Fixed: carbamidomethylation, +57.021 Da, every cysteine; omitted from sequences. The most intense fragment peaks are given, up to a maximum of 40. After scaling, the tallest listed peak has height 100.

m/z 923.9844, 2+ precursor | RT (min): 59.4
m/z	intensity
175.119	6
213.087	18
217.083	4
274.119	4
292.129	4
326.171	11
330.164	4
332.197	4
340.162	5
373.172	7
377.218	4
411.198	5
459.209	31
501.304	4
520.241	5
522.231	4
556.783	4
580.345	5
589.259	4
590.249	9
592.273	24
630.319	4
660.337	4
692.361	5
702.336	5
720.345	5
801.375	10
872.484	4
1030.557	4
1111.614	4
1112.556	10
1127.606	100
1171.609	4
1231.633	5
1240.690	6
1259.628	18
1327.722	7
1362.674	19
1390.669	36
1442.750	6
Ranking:
1) FSGLDSLPGTAAEVLVDR (confidence 90%)
Modified residues: none | Chemical formula: C81H131N21O28 | Monoisotopic mass: 1845.9472 Da | Error: +3.8 ppm | Matched intensity: 38% | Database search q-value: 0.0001 | Source protein: 5-amino-6-(D-ribitylamino)uracil--L-tyrosine 4-hydroxyphenyl transferase (cofH, P72811) | Measured neutral mass: 1845.954 Da
Explained peaks: 175.119 = y1 | 274.119 = b3-H2O | 292.129 = b3 | 373.172 = int(SGLD) | 520.241 = b5 | 589.259 = b6-H2O | 872.484 = y8 | 1030.557 = y10 | 1127.606 = y11 | 1240.690 = y12 | 1327.722 = y13 | 1442.750 = y14
Probably mixed in: GIDRETEPTLFMPDLD (2+), giving 459.209 = y4 | 590.249 = y5 | 801.375 = b7 | 1112.556 = b10 | 1259.628 = b11 | 1390.669 = b12

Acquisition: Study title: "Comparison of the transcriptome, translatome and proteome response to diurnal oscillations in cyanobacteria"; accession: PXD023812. Biological source: Synechocystis sp. PCC 6803 substr. GT-I. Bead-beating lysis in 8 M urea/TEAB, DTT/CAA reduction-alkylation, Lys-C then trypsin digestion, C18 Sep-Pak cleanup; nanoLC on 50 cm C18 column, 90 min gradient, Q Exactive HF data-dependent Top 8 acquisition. Sample details: strain: PCC 6803 substrain GT-I; material: cells; medium: BG-11; setting: turbidostat photobioreactor, artificial day-night light regime, 7% CO2. The proteins had been digested by trypsin. The fragmentation method was HCD, and the measurements were made on Q Exactive HF.